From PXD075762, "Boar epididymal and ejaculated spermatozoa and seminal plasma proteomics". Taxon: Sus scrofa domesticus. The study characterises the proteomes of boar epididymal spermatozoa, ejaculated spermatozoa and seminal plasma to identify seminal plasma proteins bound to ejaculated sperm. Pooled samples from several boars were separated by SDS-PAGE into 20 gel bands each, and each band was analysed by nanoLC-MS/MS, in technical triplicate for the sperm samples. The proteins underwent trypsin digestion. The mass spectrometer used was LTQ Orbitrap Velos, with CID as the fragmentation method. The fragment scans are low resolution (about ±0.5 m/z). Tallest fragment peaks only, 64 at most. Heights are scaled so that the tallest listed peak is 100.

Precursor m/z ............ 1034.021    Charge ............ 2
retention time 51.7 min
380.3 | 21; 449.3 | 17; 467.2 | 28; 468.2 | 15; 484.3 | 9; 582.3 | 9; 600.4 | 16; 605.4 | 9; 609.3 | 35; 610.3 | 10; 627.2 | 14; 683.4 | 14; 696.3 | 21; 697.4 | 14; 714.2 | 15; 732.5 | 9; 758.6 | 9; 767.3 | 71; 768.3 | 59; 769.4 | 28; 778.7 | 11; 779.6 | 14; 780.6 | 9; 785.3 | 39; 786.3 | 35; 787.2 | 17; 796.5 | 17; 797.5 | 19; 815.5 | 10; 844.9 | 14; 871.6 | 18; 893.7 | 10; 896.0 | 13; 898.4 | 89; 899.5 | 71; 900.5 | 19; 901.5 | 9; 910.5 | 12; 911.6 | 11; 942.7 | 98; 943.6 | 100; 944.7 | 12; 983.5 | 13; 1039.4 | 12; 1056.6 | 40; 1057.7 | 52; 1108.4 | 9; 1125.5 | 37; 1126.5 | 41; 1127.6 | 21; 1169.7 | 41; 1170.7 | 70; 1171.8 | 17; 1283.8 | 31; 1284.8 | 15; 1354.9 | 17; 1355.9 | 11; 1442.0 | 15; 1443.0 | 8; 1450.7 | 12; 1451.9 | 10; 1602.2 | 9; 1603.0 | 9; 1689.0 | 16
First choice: C[+39.9949]HVSC[+57.0215]SALLNPNLKETIK [0.70]
Observed mass: 2066.027 Da
Annotated peaks: 942.7 y8+ | 898.4 b8+ | 767.3 b7-H2O+ | 1169.7 y10+ | 1056.6 y9+ | 785.3 b7+ | 1125.5 b10+ | 609.3 b5-H2O+ | 467.2 b4+ | 696.3 b6-H2O+ | 449.3 b4-H2O+ | 600.4 y5-H2O+ | 714.2 b6+ | 627.2 b5+ | 610.3 b5-H2O+ M+1 | 1108.4 b10-NH3+